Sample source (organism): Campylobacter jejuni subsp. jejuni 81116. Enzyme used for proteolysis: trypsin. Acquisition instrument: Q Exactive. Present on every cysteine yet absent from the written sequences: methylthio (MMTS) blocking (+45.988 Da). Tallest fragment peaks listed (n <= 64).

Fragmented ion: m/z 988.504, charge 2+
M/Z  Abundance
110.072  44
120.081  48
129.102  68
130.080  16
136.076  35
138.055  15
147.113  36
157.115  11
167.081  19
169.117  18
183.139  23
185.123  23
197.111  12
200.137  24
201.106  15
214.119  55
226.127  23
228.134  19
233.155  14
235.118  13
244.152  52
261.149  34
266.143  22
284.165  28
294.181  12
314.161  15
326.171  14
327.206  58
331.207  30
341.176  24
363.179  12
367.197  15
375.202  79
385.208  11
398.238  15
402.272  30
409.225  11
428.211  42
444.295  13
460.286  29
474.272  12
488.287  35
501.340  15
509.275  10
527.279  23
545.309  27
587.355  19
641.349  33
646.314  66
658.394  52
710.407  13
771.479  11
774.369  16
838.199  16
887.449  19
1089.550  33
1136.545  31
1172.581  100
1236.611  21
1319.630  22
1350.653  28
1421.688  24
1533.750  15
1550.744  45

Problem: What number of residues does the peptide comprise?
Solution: The peptide has 18 residues.

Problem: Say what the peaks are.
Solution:
* 646.314 = y6
* 774.369 = y7
* 1236.611 = y11
* 1350.653 = y12
* 1421.688 = y13
* 1550.744 = y14
* 214.119 = b2
* 327.206 = b3
* 887.449 = b8
* 1089.550 = b10
* 120.081 = imm. F

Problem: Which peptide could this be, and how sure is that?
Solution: VNLVEANFTTLQPGESTR (confidence 0.99)

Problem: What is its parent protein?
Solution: Periplasmic nitrate reductase, electron transfer subunit (F7513_08010, A0A623BDP8), residues 44 to 61; the same sequence is also encoded elsewhere (other genes: 11).

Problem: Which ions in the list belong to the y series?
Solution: y6, y7, y11, y12, y13 and y14.

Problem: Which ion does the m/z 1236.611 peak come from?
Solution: m/z 1236.611 = y11; the last 11 residues (FTTLQPGESTR), charge 1+.